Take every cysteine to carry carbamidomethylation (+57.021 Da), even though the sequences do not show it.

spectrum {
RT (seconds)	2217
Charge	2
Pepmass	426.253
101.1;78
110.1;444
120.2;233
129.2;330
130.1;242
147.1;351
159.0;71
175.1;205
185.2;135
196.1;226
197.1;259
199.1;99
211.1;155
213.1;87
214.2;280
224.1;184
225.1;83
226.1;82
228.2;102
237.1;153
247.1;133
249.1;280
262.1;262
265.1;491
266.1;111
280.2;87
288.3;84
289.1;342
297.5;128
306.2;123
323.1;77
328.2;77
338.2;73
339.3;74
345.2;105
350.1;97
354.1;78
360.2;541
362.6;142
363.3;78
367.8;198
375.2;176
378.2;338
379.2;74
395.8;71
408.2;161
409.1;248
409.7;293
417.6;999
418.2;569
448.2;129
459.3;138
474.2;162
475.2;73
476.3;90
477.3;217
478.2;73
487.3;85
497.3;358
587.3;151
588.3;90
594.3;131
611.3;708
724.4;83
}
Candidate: [+27.9949]-VHIVIDK
Probability correct: 85%
PTMs: formylation on the N-terminus
Formula: C39H66N10O11
Cleavages seen: 6 of 6
Protein match: Titin (TTN, Q8WZ42)
Organism: Homo sapiens
Explained peaks: [(417.6, "precursor-H2O++"), (418.2, "precursor-NH3++"), (360.2, "b(3)-H2O"), (265.1, "b(2)"), (110.1, "immonium H"), (147.1, "y(1)"), (378.2, "b(3)"), (262.1, "y(2)"), (477.3, "b(4)"), (375.2, "y(3)"), (474.2, "y(4)"), (237.1, "a(2)"), (587.3, "y(5)"), (459.3, "b(4)-H2O"), (247.1, "b(2)-H2O"), (350.1, "a(3)"), (724.4, "y(6)"), (379.2, "b(3) iso1"), (478.2, "b(4) iso1")]

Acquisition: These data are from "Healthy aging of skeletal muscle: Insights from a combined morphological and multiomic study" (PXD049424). Organism: Homo sapiens. The sample: material: skeletal muscle biopsy; clinical group: healthy (no neuromuscular disorder); extract: whole tissue protein lysate, tryptic digest. Digestion of the proteins employed trypsin. The measurements used Orbitrap Fusion Lumos as the mass spectrometer and HCD for fragmentation. MS2 resolution: low (0.5 m/z tolerance).